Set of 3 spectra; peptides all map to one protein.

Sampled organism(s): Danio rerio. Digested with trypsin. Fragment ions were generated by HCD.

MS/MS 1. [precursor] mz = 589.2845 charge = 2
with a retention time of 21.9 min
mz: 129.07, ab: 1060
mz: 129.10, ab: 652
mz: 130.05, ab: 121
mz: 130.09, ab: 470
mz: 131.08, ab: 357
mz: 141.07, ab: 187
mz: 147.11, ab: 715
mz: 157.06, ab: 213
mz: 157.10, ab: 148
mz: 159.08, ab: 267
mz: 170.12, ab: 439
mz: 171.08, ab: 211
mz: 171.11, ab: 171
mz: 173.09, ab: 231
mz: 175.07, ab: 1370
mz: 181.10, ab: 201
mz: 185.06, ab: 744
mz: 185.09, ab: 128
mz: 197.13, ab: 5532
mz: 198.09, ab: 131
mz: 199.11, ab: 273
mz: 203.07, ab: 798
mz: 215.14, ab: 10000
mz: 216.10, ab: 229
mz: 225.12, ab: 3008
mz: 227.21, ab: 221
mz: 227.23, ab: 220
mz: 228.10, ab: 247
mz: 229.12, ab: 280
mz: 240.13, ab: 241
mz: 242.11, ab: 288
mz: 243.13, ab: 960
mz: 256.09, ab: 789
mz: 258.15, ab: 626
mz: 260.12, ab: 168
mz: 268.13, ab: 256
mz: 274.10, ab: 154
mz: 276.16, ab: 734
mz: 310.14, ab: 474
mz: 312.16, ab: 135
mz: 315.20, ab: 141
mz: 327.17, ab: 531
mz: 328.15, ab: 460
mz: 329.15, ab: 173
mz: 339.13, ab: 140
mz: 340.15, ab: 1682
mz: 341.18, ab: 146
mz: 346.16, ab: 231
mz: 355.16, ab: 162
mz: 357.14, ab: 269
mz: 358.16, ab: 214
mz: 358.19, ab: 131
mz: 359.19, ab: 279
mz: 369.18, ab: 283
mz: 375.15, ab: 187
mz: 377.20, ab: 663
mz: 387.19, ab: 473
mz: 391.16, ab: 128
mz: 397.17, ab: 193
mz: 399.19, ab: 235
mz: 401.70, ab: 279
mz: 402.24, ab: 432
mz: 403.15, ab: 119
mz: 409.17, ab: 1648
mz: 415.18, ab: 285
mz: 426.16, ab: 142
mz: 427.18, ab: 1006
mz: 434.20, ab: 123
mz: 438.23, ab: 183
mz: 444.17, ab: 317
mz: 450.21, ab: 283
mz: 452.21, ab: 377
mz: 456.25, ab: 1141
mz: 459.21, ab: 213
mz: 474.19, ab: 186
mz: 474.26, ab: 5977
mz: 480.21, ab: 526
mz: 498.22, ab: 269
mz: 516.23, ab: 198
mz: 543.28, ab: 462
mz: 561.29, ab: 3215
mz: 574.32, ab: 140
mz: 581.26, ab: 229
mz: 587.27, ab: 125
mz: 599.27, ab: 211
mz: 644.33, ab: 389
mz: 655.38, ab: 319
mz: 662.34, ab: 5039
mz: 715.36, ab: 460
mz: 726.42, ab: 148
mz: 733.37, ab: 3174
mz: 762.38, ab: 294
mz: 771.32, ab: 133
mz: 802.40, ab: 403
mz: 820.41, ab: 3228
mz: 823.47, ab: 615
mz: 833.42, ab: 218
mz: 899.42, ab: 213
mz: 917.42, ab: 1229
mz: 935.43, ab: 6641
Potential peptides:
* EIDSATSPTEK (prob. 99%)
Fragment assignments:
a2 215.14
y9 935.43
y4 474.26
y6 662.34
y8 820.41
y5 561.29
y7 733.37
b2-H2O 225.12
b3-H2O 340.15
int. DS-CO 175.07
y9-H2O 917.42
y4-H2O 456.25
b4-H2O 427.18
b2 243.13
int. DS 203.07
int. DSA-H2O 256.09
int. DS-H2O 185.06
y2 276.16
y1 147.11
y3 377.20
y1-H2O 129.10
y2-H2O 258.15
int. PTE-H2O 310.14
int. IDSA 387.19
y1-NH3 130.09
y5-H2O 543.28
y7-H2O 715.36
int. PTE 328.15
y8-H2O 802.40
y6-H2O 644.33
int. SA-CO 131.08
int. SAT-H2O 242.11
int. SPTE 415.18
int. ID 229.12
y8-H2O 2+ 401.70
y3-H2O 359.19
int. PT 199.11
b5-H2O 498.22
int. SA 159.08
int. AT 173.09
b3 358.16
y9-H2O 2+ 459.21
b6-H2O 599.27
int. PT-H2O 181.10
b5 516.23
int. DSAT 375.15
int. SA-H2O 141.07
int. PT-CO 171.11
int. SAT 260.12
int. DSA 274.10
int. SP-CO 157.10
y7-H2O 2+ 358.19
int. SP 185.09

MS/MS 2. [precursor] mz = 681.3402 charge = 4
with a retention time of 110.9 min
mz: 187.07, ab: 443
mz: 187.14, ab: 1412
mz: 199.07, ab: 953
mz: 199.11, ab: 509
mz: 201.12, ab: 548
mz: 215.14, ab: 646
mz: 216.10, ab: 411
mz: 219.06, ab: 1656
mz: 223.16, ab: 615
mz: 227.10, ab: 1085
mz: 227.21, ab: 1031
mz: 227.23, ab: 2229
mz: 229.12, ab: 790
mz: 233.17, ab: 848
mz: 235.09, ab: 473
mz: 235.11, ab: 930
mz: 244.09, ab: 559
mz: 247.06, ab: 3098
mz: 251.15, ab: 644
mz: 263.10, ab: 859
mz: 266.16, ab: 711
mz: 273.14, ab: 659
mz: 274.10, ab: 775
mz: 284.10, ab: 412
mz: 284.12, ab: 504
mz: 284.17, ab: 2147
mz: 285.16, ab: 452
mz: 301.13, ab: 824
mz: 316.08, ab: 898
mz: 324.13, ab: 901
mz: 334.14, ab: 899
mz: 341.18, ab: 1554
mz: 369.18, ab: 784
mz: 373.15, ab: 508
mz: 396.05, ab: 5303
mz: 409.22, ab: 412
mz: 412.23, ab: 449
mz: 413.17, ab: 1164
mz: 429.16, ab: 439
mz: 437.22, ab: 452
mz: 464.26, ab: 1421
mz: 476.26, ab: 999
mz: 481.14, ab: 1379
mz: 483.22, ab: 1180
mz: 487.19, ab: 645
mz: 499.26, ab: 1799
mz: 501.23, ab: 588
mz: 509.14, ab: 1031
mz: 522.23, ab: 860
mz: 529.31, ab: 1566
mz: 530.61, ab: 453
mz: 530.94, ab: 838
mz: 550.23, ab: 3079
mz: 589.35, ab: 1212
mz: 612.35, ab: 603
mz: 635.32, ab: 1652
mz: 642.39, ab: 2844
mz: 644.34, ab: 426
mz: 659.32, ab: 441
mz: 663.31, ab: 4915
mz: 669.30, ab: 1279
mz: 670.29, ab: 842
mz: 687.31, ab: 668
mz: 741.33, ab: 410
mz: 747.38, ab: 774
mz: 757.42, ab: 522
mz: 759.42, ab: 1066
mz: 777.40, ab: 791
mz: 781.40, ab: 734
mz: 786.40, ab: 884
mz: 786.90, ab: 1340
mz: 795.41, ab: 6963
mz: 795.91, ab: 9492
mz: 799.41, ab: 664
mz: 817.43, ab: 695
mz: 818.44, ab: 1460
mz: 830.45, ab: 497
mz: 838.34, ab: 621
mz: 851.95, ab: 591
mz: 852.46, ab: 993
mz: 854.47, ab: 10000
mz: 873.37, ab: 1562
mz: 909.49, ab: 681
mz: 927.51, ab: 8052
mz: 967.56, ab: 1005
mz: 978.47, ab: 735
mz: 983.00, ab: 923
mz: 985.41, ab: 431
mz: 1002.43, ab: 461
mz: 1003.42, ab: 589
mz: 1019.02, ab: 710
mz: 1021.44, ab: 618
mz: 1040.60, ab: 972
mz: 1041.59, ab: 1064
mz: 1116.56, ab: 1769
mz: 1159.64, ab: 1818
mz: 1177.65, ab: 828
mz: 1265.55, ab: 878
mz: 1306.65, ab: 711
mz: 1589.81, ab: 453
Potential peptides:
* ESGLNWADFLPEGEHLPAFISQHK (prob. 99%)
Fragment assignments:
y14 2+ iso1 795.91
y8 927.51
y14 2+ 795.41
int. PEGEHL 663.31
int. PEGEH 550.23
y2 284.17
y10-H2O 1159.64
y4 499.26
b8 873.37
y8 2+ 464.26
y14-NH3 2+ 786.90
b6-H2O 669.30
b5-H2O 483.22
int. PEGE 413.17
y6 759.42
y15 2+ iso1 852.46
y9 1040.60
b2-H2O 199.07
y17 2+ 983.00
int. GEH 324.13
int. ADF 334.14
y14-H2O 2+ 786.40
y14 3+ iso1 530.94
y10 1177.65
b4-H2O 369.18
b3 274.10
y2-H2O 266.16
y8-H2O 909.49
b6 687.31
int. NWAD 487.19
y5 612.35
y15 2+ 851.95
b9-NH3 1003.42
b5 501.23
int. WAD 373.15
int. PEG 284.12
y7 830.45
b9-H2O 1002.43
y14 1589.81
y14 3+ 530.61
int. GEHL 437.22
int. GLN 285.16
y3 412.23
a6 659.32
int. PAFISQ 644.34
b7-NH3 741.33

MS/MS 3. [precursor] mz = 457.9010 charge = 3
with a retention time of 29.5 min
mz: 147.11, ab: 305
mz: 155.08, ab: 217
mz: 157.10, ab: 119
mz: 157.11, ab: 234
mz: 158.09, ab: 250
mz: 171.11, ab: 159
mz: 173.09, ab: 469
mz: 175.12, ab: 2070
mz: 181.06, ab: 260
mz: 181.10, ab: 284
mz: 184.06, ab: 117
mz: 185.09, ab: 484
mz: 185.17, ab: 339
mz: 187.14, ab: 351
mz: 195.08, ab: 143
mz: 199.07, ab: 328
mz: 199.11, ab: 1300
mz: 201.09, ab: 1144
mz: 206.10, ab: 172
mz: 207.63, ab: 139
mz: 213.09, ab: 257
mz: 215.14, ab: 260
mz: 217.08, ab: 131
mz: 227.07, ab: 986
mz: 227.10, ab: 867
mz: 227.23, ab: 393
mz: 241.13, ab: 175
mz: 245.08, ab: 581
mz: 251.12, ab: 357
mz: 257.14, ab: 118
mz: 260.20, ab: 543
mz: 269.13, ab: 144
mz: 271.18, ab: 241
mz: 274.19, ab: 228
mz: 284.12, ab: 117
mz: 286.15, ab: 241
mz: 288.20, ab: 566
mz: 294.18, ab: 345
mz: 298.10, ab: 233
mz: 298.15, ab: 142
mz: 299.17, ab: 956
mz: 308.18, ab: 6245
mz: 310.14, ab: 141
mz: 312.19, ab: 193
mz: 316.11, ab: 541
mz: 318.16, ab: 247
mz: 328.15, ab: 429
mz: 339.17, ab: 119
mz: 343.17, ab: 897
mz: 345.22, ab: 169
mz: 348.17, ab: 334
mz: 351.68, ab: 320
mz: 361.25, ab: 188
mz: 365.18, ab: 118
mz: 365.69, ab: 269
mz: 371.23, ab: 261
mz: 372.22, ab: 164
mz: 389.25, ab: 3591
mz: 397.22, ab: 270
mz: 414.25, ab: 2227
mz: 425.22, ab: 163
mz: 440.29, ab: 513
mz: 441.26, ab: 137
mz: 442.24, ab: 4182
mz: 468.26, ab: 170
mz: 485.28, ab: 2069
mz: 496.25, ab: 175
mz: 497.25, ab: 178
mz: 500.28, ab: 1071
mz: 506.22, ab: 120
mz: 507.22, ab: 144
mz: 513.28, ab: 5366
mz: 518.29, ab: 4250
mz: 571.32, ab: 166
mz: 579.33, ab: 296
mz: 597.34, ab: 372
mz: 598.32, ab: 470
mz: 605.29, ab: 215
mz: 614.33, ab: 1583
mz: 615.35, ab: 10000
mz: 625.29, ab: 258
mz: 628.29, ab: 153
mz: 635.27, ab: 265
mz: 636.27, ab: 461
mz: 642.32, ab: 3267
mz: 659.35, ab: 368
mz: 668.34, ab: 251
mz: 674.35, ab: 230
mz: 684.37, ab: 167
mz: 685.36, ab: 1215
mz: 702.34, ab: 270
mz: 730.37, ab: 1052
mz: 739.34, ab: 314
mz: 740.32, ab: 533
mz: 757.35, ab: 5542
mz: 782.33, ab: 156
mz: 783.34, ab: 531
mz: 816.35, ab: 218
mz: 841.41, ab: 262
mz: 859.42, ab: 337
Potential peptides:
* REGVAEDPETIR (prob. 99%)
Fragment assignments:
y5 615.35
y5 2+ 308.18
b7 757.35
b5 513.28
y4 518.29
b4 442.24
y3 389.25
b6 642.32
a4 414.25
y1 175.12
a5 485.28
a6 614.33
int. PE-CO 199.11
int. AE 201.09
y4-H2O 500.28
y6 730.37
int. ED-H2O 227.07
y5-H2O 2+ 299.17
b3 343.17
int. PE 227.10
int. ED 245.08
y2 288.20
int. AED 316.11
b7-NH3 740.32
int. DP-CO 185.09
y5-NH3 598.32
int. AE-CO 173.09
int. PET 328.15
y5-H2O 597.34
int. TI-CO 187.14
y7 859.42
b7-H2O 739.34
y6 2+ 365.69
y7-H2O 841.41
int. TI 215.14
b6-NH3 625.29
int. DP 213.09
y1-NH3 158.09
y2-NH3 271.18
b2 286.15
y1-H2O 157.11
int. AED-H2O 298.10
b5-NH3 496.25
y3-NH3 372.22
b4-NH3 425.22
int. VA 171.11
b2-NH3 269.13
int. PET-H2O 310.14
int. ED-CO 217.08
int. GV 157.10
b5 2+ 257.14

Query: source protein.
Eukaryotic translation initiation factor 4 gamma 3 isoform X1 (eif4g3a, A0A8M3BDQ6).